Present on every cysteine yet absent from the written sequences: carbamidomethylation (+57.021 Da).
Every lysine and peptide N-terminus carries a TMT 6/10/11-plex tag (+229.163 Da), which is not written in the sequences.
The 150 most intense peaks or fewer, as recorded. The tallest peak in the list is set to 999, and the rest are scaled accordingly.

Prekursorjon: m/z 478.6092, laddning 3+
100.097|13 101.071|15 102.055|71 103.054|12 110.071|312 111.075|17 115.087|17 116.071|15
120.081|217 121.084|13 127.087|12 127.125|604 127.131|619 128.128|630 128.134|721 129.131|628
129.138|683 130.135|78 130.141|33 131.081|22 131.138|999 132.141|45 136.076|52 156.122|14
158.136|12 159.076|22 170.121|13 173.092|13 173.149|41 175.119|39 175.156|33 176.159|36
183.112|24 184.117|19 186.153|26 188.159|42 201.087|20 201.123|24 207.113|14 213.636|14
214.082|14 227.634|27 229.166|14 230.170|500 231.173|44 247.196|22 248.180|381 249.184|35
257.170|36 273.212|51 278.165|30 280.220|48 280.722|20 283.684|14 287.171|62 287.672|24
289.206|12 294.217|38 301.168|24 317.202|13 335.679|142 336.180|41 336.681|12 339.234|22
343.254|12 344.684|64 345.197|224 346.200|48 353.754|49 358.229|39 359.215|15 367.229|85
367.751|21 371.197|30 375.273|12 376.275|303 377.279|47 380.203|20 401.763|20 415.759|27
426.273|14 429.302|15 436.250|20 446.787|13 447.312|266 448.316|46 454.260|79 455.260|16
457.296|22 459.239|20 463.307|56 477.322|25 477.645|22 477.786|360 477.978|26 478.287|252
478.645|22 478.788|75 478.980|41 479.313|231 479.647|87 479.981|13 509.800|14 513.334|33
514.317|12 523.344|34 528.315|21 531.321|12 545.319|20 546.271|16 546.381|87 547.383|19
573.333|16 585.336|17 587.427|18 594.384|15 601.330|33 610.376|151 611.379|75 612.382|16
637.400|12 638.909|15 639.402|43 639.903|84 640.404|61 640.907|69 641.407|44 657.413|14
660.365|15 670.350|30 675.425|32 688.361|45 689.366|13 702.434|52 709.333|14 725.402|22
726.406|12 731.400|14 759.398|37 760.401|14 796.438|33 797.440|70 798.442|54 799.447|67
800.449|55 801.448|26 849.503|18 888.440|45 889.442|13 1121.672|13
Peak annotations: Imm-E = 102.055; Imm-H = 110.071; Imm-H M+1 = 111.075; Imm-F = 120.081; Imm-F M+1 = 121.084; reporter ion = 127.125; reporter ion = 127.131; reporter ion = 128.128; reporter ion = 128.134; reporter ion = 129.131; reporter ion = 129.138; reporter ion = 130.135; reporter ion = 130.141; reporter ion = 131.138; reporter ion M+1 = 132.141; b2++ = 227.634; cleaved tag = 230.170; cleaved tag M+1 = 231.173; b3++ = 301.168; b4-H2O++ = 335.679; b4-H2O++ M+1 = 336.180; b4-H2O++ M+2 = 336.681; a1 = 339.234; b4++ = 344.684; b1 = 367.229; b5-H2O++ = 371.197; y1 = 376.275; y1 M+1 = 377.279; b5++ = 380.203; y2-H2O = 429.302; b2-H2O = 436.250; y2 = 447.312; y2 M+1 = 448.316; b2 = 454.260; b2 M+1 = 455.260; y3 = 546.381; y3 M+1 = 547.383; a3 = 573.333; b3 = 601.330; y4-H2O = 657.413; a4 = 660.365; b4-H2O = 670.350; y4 = 675.425; b4 = 688.361; b4 M+1 = 689.366; a5 = 731.400; b5 = 759.398; b5 M+1 = 760.401; b6 = 888.440; b6 M+1 = 889.442
Peptide: HSFSAEVAK, probability 99%
Modifications: only the fixed ones | Chemical formula: C59[13C]8H106N14[15N]2O18 | Calculated monoisotopic mass: 1432.8080 Da | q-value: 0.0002 | From protein: Protein disulfide-isomerase A4 (PDIA4, I3KAI2) | Position in protein: 332-340 | Measured neutral mass: 1432.806 Da | Residues the ladder does not order: none

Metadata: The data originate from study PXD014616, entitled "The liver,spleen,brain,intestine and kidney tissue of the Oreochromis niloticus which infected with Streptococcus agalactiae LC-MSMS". Taxonomy: Oreochromis niloticus niloticus. Tissue lysis in urea/SDS, reduction, alkylation, trypsin digestion, TMT labelling, pooling, high-pH reversed-phase fractionation, then nanoLC C18 with Q Exactive MS/MS (m/z 350-1300). The proteins were cleaved with trypsin. Fragment spectra were generated by HCD and measured on Q Exactive.